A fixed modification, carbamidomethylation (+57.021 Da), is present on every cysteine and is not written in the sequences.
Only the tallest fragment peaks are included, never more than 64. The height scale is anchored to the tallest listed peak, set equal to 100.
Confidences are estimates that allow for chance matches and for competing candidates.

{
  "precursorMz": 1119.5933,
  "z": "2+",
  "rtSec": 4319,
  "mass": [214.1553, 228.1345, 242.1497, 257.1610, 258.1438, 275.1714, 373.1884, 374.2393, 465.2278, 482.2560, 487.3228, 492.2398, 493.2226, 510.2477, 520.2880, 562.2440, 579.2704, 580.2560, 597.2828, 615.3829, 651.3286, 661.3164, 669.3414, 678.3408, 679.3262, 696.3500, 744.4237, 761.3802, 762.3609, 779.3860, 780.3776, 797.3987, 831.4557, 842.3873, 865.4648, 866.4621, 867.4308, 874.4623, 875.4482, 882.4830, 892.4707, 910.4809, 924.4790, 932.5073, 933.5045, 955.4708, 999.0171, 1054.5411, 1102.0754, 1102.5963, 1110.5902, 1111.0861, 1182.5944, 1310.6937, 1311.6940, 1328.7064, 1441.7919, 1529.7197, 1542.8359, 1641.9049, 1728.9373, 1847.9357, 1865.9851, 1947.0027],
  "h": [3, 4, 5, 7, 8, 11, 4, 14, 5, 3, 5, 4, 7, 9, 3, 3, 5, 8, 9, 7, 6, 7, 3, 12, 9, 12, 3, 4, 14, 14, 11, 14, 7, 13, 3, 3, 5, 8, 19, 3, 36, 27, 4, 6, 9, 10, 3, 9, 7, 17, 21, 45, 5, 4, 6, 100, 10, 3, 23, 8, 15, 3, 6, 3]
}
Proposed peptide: QIMHSVTIPEGLTSEQIVQK
Match confidence: 99%
Modified residues: none
Elemental formula: C97H164N26O32S
Matched intensity: 78%
Cleavages seen: 14 of 19
Order not shown by the fragments: Q1-I2, P9-L12, Q19-K20
Fragment matches: 1328.71 y12, 1111.09 parent-NH3++, 892.47 b8-H2O, 910.48 b8, 1542.84 y14, 1110.59 parent-H2O++, 1728.94 y16, 374.24 y3, 797.40 b7, 779.39 b7-H2O, 696.35 b6, 678.34 b6-H2O, 780.38 b7-NH3, 275.17 y2, 1441.79 y13, 933.50 y17++, 679.33 b6-NH3, 597.28 b5, 510.25 b4, 258.14 y2-NH3, 580.26 b5-NH3, 1641.90 y15, 493.22 b4-NH3, 615.38 y5, 257.16 y2-H2O, 831.46 y7, 932.51 y8, 1865.99 y17, 1311.69 y12-H2O isotope, 487.32 y4, 579.27 b5-H2O, 242.15 b2, 867.43 b16-H2O++, 228.13 VQ internal, 373.19 b3, 1310.69 y12-H2O, 492.24 b4-H2O, 1847.94 b17-NH3, 214.16 a2, 1947.00 b18-NH3, 999.02 y18++, 882.48 a8, 744.42 y6, 482.26 a4

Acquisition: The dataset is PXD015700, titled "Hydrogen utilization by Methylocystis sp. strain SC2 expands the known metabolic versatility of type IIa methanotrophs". The sample was obtained from Methylocystis hydrogenophila. Sample conditions: strain: SC2; material: cells. Enzyme: trypsin. Source instrument: Q Exactive.